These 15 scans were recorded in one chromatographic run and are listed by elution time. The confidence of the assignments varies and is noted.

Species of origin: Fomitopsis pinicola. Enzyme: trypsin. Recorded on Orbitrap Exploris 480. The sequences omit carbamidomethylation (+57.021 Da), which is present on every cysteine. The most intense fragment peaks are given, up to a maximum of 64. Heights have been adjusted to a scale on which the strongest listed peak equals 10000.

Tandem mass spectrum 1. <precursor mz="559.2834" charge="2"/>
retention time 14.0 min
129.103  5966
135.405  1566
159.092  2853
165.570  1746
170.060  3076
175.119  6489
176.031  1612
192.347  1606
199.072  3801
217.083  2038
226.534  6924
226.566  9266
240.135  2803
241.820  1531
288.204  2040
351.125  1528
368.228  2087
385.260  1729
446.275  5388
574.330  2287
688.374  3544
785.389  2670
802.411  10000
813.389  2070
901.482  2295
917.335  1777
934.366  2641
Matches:
1) ESVNNQGTLR, high, 99%
Monoisotopic mass: 1116.5523 Da
Peaks accounted for: 175.119 (y1) | 199.072 (b2-H2O) | 217.083 (b2) | 288.204 (y2) | 446.275 (y4) | 574.330 (y5) | 688.374 (y6) | 785.389 (y7-NH3) | 802.411 (y7) | 901.482 (y8)

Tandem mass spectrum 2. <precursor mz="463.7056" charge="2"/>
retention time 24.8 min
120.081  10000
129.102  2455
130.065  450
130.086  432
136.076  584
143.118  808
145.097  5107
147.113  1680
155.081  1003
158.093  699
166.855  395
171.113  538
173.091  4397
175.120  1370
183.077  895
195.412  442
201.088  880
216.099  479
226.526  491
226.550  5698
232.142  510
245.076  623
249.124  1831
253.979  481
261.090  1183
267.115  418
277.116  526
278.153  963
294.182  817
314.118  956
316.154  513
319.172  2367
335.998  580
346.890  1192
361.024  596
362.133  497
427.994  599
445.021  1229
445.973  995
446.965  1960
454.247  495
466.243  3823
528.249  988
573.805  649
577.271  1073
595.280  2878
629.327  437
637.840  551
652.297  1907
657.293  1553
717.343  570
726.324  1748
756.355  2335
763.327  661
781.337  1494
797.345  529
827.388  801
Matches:
1) EAMEFSGR, high, 99%
Monoisotopic mass: 925.3964 Da
Peaks accounted for: 120.081 (Imm-F) | 158.093 (y1-NH3) | 173.091 (a2) | 175.120 (y1) | 183.077 (b2-H2O) | 201.088 (b2) | 232.142 (y2) | 249.124 (internal-EF-CO) | 261.090 (internal-ME) | 277.116 (internal-EF) | 314.118 (b3-H2O) | 319.172 (y3) | 466.243 (y4) | 577.271 (y5-H2O) | 595.280 (y5) | 726.324 (y6)

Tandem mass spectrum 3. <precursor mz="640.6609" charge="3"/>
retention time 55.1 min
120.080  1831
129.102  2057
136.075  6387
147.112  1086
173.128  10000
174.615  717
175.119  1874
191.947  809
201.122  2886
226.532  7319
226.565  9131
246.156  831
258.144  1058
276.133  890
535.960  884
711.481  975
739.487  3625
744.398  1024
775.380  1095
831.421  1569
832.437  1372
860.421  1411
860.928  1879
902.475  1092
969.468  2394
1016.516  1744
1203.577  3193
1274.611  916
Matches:
1) TVGLFQAPHPITCTSYK, fairly high, 90%
Monoisotopic mass: 1918.9611 Da
Peaks accounted for: 120.080 (Imm-F) | 129.102 (y1-H2O) | 136.075 (Imm-Y) | 147.112 (y1) | 173.128 (a2) | 201.122 (b2) | 258.144 (b3) | 276.133 (internal-FQ) | 775.380 (y13 2+) | 860.421 (y15 2+) | 860.928 (y15 2+ M+1) | 969.468 (y8) | 1203.577 (y10) | 1274.611 (y11)

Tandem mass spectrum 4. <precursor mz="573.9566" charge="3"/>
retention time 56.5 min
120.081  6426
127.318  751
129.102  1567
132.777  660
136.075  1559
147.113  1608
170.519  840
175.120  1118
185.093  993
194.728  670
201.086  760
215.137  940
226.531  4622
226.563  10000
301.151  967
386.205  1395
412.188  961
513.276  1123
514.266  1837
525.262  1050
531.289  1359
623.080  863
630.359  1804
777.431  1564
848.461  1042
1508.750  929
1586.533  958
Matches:
1) ETAQLEAEAFVQQQK, fairly high, 90%
Monoisotopic mass: 1718.8475 Da
Peaks accounted for: 120.081 (Imm-F) | 129.102 (y1-H2O) | 147.113 (y1) | 301.151 (internal-TAQ) | 386.205 (y3-NH3) | 412.188 (b4-H2O) | 513.276 (y4-H2O) | 514.266 (y4-NH3) | 525.262 (b5-H2O) | 531.289 (y4) | 630.359 (y5) | 777.431 (y6) | 848.461 (y7)

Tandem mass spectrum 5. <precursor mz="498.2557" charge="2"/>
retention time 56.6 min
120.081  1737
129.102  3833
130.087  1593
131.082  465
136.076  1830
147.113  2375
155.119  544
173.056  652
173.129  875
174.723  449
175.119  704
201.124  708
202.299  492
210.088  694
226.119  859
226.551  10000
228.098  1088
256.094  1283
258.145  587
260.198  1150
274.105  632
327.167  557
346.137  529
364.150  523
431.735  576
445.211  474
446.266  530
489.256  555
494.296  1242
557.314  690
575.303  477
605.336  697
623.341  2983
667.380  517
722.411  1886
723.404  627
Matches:
1) DGTVESFLK, high, 99%
Monoisotopic mass: 994.4971 Da
Peaks accounted for: 120.081 (Imm-F) | 129.102 (y1-H2O) | 130.087 (y1-NH3) | 147.113 (y1) | 173.056 (b2) | 256.094 (b3-H2O) | 258.145 (internal-GTV) | 260.198 (y2) | 274.105 (b3) | 364.150 (internal-ESF) | 431.735 (y8-H2O 2+) | 489.256 (precursor-H2O 2+) | 494.296 (y4) | 605.336 (y5-H2O) | 623.341 (y5) | 722.411 (y6)

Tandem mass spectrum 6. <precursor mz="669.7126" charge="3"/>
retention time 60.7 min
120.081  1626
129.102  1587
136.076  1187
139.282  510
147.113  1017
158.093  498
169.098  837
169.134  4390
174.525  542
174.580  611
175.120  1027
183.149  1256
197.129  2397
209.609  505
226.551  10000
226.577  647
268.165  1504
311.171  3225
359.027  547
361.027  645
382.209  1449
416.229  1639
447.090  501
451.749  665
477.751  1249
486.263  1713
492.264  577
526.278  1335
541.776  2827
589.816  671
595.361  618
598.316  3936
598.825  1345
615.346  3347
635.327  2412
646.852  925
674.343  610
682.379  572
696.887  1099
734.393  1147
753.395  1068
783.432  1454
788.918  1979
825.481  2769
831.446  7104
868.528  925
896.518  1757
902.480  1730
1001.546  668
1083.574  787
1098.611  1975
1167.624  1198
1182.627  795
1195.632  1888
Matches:
1) RPELVSTLQSAPIPIGNSK, fairly high, 90%
Monoisotopic mass: 2006.1160 Da
Peaks accounted for: 129.102 (y1-H2O) | 147.113 (y1) | 595.361 (b5) | 598.316 (y6-NH3) | 615.346 (y6) | 682.379 (b6) | 696.887 (b13 2+) | 783.432 (b7) | 825.481 (y8) | 868.528 (a8) | 896.518 (b8) | 1182.627 (b11)

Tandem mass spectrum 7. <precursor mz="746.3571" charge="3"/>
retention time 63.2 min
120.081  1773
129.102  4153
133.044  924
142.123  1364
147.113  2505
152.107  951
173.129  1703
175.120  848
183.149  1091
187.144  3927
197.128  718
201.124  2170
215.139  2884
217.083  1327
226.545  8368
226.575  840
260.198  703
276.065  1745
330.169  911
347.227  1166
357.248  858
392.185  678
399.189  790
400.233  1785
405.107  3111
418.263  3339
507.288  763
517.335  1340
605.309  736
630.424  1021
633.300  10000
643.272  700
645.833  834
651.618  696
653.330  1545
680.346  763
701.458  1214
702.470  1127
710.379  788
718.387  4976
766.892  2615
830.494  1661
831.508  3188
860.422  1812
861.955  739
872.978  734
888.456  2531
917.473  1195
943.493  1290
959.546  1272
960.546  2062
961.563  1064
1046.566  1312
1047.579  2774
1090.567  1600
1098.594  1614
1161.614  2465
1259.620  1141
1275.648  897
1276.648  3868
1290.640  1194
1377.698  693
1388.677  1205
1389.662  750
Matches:
1) CDEISSAALAEFSEQAKPQR, fairly high, 90%
Monoisotopic mass: 2236.0430 Da
Peaks accounted for: 120.081 (Imm-F) | 133.044 (a1) | 175.120 (y1) | 276.065 (b2) | 400.233 (y3) | 405.107 (b3) | 645.833 (y11 2+) | 860.422 (y16 2+) | 943.493 (y8) | 1090.567 (y9) | 1290.640 (y11)
Another precursor seems to contribute: LTDNSEEALVASLK, 2+, precursor 745.39. Ions: 147.113 (y1) | 215.139 (b2) | 260.198 (y2) | 330.169 (b3) | 347.227 (y3) | 517.335 (y5) | 630.424 (y6) | 701.458 (y7) | 959.546 (y9) | 1275.648 (y12)

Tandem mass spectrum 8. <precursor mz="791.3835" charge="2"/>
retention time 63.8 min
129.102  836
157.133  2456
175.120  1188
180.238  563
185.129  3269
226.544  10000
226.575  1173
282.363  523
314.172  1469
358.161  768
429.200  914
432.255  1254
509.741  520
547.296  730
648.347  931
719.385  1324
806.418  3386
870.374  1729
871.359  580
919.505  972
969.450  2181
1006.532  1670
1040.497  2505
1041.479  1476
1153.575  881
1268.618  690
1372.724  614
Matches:
1) ALEDIAVCYDGTVR, high, 99%
Monoisotopic mass: 1580.7505 Da
Peaks accounted for: 157.133 (a2) | 175.120 (y1) | 185.129 (b2) | 314.172 (b3) | 358.161 (internal-LED) | 429.200 (b4) | 432.255 (y4) | 870.374 (y7) | 969.450 (y8) | 1040.497 (y9) | 1153.575 (y10)

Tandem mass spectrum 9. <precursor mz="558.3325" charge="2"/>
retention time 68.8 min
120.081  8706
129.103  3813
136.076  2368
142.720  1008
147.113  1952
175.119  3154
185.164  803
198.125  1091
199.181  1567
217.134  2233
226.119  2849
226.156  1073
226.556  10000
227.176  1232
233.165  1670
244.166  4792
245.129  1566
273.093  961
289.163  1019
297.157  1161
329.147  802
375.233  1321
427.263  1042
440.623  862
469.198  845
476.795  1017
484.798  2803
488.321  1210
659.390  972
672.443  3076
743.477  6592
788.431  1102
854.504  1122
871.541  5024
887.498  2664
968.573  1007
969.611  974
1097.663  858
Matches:
1) FPQALALSIR, high, 99%
Monoisotopic mass: 1114.6499 Da
Peaks accounted for: 120.081 (Imm-F) | 175.119 (y1) | 198.125 (internal-PQ-CO) | 217.134 (a2) | 226.119 (internal-PQ) | 245.129 (b2) | 297.157 (internal-PQA) | 375.233 (y3) | 427.263 (y8-H2O 2+) | 484.798 (y9 2+) | 488.321 (y4) | 672.443 (y6) | 743.477 (y7) | 854.504 (y8-NH3) | 871.541 (y8)

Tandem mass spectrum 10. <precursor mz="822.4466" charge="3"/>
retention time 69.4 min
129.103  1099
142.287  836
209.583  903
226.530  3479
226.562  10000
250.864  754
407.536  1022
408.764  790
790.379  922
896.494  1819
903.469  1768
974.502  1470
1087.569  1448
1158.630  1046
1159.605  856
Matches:
1) IGWGKPSAVPSQVALAIQQSNASR, fairly high, 90%
Monoisotopic mass: 2464.3187 Da
Peaks accounted for: 790.379 (y7) | 896.494 (b9) | 903.469 (y8) | 974.502 (y9) | 1087.569 (y10) | 1158.630 (y11)

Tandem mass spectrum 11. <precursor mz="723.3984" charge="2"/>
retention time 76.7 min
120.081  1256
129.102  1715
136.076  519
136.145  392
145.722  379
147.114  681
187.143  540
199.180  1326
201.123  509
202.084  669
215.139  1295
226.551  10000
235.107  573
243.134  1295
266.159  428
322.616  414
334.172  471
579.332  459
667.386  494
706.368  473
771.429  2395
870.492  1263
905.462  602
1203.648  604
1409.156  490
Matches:
1) LESFVVPIDAVEK, fairly high, 90%
Monoisotopic mass: 1444.7813 Da
Peaks accounted for: 120.081 (Imm-F) | 129.102 (y1-H2O) | 147.114 (y1) | 215.139 (a2) | 243.134 (b2) | 771.429 (y7) | 870.492 (y8) | 1203.648 (y11)

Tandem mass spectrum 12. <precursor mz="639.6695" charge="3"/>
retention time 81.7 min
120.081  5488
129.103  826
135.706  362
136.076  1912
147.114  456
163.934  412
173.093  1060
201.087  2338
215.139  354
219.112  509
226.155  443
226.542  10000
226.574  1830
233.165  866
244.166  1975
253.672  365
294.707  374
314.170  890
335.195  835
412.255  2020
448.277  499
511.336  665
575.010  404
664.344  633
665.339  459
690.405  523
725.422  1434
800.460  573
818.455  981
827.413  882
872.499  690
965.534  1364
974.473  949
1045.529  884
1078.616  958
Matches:
1) KPFGYAYFAFDVVPAPK, high, 99%
Monoisotopic mass: 1915.9873 Da
Peaks accounted for: 120.081 (Imm-F) | 129.103 (y1-H2O) | 136.076 (Imm-Y) | 147.114 (y1) | 226.155 (b2) | 244.166 (y2) | 412.255 (y4) | 664.344 (b6) | 725.422 (y7) | 827.413 (b7) | 872.499 (y8) | 974.473 (b8) | 1045.529 (b9)
Another precursor seems to contribute: AELFQELLSTK, 2+, precursor 639.85. Ions: 201.087 (b2) | 314.170 (b3) | 335.195 (y3) | 448.277 (y4) | 690.405 (y6) | 965.534 (y8) | 1078.616 (y9)

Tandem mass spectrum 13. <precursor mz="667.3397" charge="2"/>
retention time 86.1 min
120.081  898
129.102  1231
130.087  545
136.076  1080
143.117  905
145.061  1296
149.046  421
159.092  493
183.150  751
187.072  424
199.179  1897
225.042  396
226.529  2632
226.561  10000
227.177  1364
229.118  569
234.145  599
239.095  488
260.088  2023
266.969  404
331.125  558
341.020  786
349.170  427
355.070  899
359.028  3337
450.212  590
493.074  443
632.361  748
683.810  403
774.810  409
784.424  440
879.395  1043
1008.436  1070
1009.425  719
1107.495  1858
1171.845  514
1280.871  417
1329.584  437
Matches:
1) LLVEGWWGMSR, fairly high, 90%
Monoisotopic mass: 1332.6649 Da
Peaks accounted for: 159.092 (Imm-W) | 199.179 (a2) | 227.177 (b2) | 450.212 (y4) | 879.395 (y7) | 1008.436 (y8) | 1107.495 (y9)

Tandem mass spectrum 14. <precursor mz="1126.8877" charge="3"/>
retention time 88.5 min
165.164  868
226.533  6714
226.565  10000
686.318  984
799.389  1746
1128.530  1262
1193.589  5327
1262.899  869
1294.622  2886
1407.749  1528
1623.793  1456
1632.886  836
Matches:
1) GFCHLAIGQEAVSVGMVNTLTPEDNIISSYR, low, 60%
2) none of these, low, 40%
Peaks accounted for: 686.318 (b6) | 799.389 (b7) | 1193.589 (y10) | 1294.622 (y11)

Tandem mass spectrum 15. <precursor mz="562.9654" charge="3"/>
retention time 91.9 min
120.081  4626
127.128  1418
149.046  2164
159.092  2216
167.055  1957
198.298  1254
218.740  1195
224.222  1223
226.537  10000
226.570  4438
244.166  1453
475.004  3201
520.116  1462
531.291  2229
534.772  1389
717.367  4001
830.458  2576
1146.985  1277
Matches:
1) SANASEALLLWNELR, low, 60%
2) none of these, low, 40%
Peaks accounted for: 159.092 (Imm-W) | 531.291 (y4) | 717.367 (y5) | 830.458 (y6)